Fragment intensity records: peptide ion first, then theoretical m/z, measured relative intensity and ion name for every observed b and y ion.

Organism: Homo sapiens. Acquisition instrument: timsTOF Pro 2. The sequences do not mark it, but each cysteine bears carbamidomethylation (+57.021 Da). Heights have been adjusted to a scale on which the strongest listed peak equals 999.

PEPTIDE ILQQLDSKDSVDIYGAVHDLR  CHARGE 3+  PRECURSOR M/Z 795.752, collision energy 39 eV
270.6481   354 y4++;
288.2030   565 y2;
355.2340   451 b3;
355.7008   405 y6++;
384.2116   599 y7++;
403.2299   200 y3;
465.7432   291 y8++;
483.2926   314 b4;
522.2853   320 y9++;
540.2889   999 y4;
579.7988   57 y10++;
596.3766   325 b5;
629.3329   320 y11++;
639.3573   548 y5;
671.8461   148 b12++;
710.3944   194 y6;
711.4036   217 b6;
767.4159   554 y7;
794.4099   200 y14++;
798.4356   268 b7;
838.4305   228 b15++;
895.4394   228 y16++;
930.4792   514 y8;
951.9814   80 y17++;
1016.0107   166 y18++;
1041.5575   137 b9;
1043.5632   228 y9;
1080.0400   240 y19++;
1128.5895   240 b10;
1136.5820   223 y20++;
1158.5902   183 y10;
1342.6849   177 b12;
1344.6907   74 y12;
1459.7175   63 y13

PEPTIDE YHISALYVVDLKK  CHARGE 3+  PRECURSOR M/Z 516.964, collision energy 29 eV
388.2918   803 y3;
414.2136   782 b3;
503.3188   608 y4;
523.7871   337 b9++;
572.2827   326 b5;
581.3006   999 b10++;
602.3872   239 y5;
685.3668   836 b6;
1161.5939   217 b10

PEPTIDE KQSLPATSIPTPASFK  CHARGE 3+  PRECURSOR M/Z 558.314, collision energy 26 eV
275.1552   279 y5++;
325.6790   324 y6++;
374.2054   307 y7++;
381.2133   117 y3;
457.2769   368 b4;
549.3031   363 y5;
625.3668   430 b6;
650.3508   296 y6;
726.4145   301 b7;
747.4036   999 y7;
813.4465   162 b8;
926.5306   128 b9;
947.5197   318 y9